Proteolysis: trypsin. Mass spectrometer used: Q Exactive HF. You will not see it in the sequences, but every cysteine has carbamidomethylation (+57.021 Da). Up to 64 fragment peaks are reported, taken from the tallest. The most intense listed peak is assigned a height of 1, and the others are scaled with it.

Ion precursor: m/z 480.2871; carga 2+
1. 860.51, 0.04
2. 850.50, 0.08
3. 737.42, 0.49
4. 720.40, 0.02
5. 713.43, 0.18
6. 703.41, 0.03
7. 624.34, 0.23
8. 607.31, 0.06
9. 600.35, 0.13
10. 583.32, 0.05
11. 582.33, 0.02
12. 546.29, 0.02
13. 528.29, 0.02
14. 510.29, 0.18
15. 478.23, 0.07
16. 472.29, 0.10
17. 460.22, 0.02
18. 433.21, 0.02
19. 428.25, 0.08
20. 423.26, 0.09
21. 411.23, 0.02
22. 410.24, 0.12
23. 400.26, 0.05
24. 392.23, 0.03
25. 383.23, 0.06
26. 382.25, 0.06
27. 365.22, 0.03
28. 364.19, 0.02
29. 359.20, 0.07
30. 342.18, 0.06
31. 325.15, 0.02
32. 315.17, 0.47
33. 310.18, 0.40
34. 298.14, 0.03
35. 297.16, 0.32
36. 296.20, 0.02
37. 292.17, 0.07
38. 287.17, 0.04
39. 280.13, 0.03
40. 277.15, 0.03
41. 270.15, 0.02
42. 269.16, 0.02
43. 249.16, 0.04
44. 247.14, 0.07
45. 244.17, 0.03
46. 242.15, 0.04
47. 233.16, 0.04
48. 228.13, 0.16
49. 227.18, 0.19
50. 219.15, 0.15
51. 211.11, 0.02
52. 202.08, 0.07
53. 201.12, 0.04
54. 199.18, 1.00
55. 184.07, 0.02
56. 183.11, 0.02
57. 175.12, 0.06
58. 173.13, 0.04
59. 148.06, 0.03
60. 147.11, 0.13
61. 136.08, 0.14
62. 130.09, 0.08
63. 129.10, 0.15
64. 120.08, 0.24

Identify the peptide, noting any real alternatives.
- VFIQLPSR [99%]

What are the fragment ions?
mz,ion
175.12,y1 +R
359.20,y3 +PS
472.29,y4 +L
600.35,y5 +Q
713.43,y6 +I
247.14,b2 +VF
342.18,y3-NH3
228.13,y4-NH3²⁺
582.33,y5-H2O
583.32,y5-NH3
292.17,y5-NH3²⁺
219.15,a2
120.08,Imm-F